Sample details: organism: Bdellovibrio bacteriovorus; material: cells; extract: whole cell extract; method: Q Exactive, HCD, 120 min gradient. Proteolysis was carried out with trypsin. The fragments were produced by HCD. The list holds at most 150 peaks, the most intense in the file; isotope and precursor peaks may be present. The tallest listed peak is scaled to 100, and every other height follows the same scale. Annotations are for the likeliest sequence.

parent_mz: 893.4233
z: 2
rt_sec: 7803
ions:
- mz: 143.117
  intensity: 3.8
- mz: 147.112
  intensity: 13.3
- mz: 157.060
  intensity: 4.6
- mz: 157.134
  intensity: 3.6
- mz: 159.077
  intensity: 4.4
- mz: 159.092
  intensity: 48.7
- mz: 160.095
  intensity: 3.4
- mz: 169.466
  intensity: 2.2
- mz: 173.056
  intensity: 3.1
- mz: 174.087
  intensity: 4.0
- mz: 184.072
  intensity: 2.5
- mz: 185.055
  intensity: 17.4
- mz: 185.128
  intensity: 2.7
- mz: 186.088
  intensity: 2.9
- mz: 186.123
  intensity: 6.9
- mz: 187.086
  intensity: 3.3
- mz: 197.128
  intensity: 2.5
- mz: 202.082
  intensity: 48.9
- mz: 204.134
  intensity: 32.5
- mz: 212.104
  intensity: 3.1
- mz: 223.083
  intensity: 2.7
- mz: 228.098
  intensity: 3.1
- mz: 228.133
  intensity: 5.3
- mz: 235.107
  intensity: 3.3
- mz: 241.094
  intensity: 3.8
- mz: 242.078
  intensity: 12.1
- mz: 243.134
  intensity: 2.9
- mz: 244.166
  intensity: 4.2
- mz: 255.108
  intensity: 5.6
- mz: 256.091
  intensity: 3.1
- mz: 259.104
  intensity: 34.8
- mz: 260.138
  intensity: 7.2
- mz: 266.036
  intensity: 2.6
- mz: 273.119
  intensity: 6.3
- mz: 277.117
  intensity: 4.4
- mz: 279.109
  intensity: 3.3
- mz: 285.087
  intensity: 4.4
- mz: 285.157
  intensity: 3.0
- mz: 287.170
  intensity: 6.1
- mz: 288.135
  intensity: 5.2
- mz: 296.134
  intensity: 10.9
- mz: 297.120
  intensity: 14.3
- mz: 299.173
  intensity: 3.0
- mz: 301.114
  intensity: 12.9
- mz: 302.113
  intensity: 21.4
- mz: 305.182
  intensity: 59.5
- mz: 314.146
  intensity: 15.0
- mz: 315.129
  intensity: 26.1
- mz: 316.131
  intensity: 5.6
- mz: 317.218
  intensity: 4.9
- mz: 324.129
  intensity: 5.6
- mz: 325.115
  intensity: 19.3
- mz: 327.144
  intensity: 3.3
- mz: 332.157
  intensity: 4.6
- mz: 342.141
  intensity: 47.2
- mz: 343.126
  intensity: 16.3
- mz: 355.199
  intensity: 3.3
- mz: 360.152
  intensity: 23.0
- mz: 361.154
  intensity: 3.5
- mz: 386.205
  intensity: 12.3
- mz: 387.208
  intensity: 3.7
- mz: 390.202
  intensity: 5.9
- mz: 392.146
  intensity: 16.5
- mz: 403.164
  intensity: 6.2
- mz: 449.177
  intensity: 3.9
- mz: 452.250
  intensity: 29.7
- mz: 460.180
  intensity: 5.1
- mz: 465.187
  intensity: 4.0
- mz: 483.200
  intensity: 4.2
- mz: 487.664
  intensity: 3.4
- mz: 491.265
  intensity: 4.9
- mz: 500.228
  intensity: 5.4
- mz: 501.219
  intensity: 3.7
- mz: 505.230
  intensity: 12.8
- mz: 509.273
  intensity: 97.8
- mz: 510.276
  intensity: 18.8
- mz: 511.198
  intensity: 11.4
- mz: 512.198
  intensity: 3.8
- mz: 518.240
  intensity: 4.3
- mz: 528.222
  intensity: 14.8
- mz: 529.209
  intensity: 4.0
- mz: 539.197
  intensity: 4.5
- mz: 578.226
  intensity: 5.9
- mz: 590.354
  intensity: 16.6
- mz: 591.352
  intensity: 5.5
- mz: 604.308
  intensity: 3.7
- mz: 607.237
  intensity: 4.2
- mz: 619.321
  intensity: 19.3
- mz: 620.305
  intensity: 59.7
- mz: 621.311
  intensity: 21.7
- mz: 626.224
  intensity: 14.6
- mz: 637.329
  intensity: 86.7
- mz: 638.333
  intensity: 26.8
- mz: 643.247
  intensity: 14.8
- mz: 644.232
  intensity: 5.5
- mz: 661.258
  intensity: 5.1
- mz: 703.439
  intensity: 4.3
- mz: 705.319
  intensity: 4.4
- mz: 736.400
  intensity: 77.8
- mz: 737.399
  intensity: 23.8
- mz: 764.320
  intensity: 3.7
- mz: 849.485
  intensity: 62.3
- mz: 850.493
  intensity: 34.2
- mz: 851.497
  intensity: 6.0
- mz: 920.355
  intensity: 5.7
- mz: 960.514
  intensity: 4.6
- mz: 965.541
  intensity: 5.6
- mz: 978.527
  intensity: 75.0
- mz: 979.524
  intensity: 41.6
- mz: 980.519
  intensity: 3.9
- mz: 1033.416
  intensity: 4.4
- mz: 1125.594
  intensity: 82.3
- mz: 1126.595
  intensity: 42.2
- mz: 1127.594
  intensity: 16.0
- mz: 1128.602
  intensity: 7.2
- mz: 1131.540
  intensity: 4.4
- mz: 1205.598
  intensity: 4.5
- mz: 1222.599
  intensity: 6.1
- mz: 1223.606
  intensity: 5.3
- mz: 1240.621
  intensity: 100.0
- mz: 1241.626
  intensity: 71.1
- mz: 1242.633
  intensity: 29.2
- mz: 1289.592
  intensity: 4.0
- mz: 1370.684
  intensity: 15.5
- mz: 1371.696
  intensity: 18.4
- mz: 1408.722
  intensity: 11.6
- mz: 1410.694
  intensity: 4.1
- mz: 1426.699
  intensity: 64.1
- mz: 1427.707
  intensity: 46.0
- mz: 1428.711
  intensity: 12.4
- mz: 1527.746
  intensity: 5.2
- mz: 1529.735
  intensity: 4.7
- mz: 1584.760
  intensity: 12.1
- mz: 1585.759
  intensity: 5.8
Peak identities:
ion	m/z
y1	147.112
int. GT	159.077
W immonium	159.092
W immonium 13C	160.095
a2	174.087
b2-H2O	184.072
b2-NH3	185.055
int. QG	186.088
y2-H2O	186.123
b2	202.082
y2	204.134
int. VQ	228.133
b3-H2O	241.094
b3-NH3	242.078
int. EL	243.134
int. NGT-H2O	255.108
b3	259.104
int. TW-CO	260.138
int. NGT	273.119
int. FE	277.117
int. VQG	285.157
y3-H2O	287.170
int. TW	288.135
int. WD	302.113
y3	305.182
a4	332.157
b4-H2O	342.141
b4-NH3	343.126
b4	360.152
b4 13C	361.154
int. FEL	390.202
int. DFE	392.146
int. TWD	403.164
y4	452.250
int. GTWD	460.180
y5-H2O	491.265
int. DFEL	505.230
y5	509.273
y5 13C	510.276
b5-H2O	528.222
b5-NH3	529.209
int. WDFE	578.226
y6-H2O	619.321
y6-NH3	620.305
y6-NH3 13C	621.311
y6	637.329
y6 13C	638.333
b6-H2O	643.247
b6-NH3	644.232
b6	661.258
y7	736.400
y7 13C	737.399
y8	849.485
y8 13C	850.493
y8 13C2	851.497
y9-H2O	960.514
y9	978.527
y9 13C	979.524
y9 13C2	980.519
y10	1125.594
y10 13C	1126.595
y10 13C2	1127.594
y10 13C3	1128.602
y11	1240.621
y11 13C	1241.626
y11 13C2	1242.633
y12	1426.699
y12 13C	1427.707
y12 13C2	1428.711
y13	1527.746
y14	1584.760
y14 13C	1585.759
Likeliest peptide: SNGTWDFELVQGFTGK
Probability correct: 0.99
Calculated monoisotopic mass: 1784.8370 Da
Mass error: -2.8 ppm
Intensity explained: 81%
Cleavages seen: 14 of 15
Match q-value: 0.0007
Termini: one end was not made by the enzyme
Order not fixed by the main ion series: S1-N2